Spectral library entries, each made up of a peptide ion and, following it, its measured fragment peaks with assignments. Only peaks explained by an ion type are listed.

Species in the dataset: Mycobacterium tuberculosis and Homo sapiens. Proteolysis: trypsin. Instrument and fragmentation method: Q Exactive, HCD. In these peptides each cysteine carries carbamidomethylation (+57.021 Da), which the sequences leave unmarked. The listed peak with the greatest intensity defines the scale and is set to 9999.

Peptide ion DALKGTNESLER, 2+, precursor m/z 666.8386
mz:112.09 int:107 immonium R-NH3
mz:158.09 int:132 y1-NH3
mz:159.08 int:960 a2
mz:175.12 int:1752 y1
mz:187.07 int:1937 b2
mz:242.18 int:1106 int LK
mz:272.16 int:120 a3
mz:300.15 int:413 b3
mz:485.27 int:204 b5
mz:504.28 int:1017 y4
mz:508.26 int:264 y9-H2O++
mz:508.75 int:365 y9-NH3++
mz:517.26 int:3403 y9++
mz:564.80 int:127 y10-H2O++
mz:573.81 int:696 y10++
mz:609.32 int:343 y11++
mz:633.31 int:317 y5
mz:657.83 int:493 parent-H2O++
mz:747.36 int:742 y6
mz:848.41 int:1439 y7
mz:887.42 int:576 y8-H2O
mz:888.41 int:450 y8-NH3
mz:905.43 int:9999 y8
mz:1016.49 int:304 y9-NH3
mz:1033.52 int:2888 y9
Probability correct: 0.99